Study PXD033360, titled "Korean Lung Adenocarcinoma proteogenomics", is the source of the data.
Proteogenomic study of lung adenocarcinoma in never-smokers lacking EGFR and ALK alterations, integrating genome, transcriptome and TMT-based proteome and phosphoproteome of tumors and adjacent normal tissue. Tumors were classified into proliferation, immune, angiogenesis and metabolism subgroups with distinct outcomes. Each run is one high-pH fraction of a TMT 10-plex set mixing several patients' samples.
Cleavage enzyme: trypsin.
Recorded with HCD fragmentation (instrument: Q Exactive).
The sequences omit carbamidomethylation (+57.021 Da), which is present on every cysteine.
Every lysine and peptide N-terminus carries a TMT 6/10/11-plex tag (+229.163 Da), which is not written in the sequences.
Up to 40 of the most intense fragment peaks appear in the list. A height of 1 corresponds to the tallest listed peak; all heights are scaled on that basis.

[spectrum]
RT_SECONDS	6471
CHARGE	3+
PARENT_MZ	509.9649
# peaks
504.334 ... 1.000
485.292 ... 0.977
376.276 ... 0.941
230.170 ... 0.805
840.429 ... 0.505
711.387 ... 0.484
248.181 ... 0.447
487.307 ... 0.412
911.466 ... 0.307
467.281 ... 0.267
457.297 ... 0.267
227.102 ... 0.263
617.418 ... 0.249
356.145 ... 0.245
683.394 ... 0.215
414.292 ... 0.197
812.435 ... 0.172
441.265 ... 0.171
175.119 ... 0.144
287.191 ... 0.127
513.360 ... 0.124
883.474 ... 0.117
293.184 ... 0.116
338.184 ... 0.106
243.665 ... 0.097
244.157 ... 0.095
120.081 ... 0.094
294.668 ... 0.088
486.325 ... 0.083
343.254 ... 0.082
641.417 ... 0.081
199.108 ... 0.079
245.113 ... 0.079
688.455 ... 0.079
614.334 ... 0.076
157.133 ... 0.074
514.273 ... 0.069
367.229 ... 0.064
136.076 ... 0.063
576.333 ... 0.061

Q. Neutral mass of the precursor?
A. It is 1526.873 Da, since (m/z − 1.00728) × 3 gives that value.

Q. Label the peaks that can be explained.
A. y2 (504.334); b3 (485.292); y1 (376.276); cleaved tag (230.170); b6 (840.429); b5 (711.387); y2-NH3 (487.307); b7 (911.466); b3-H2O (467.281); a3 (457.297); int. PE (227.102); y3 (617.418); int. PEE (356.145); a5 (683.394); a6 (812.435); b1 (287.191); a7 (883.474); y2-NH3++ (244.157); y2-H2O (486.325); int. PT (199.108); y4 (688.455)

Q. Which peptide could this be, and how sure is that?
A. GPTPEEAIQK - high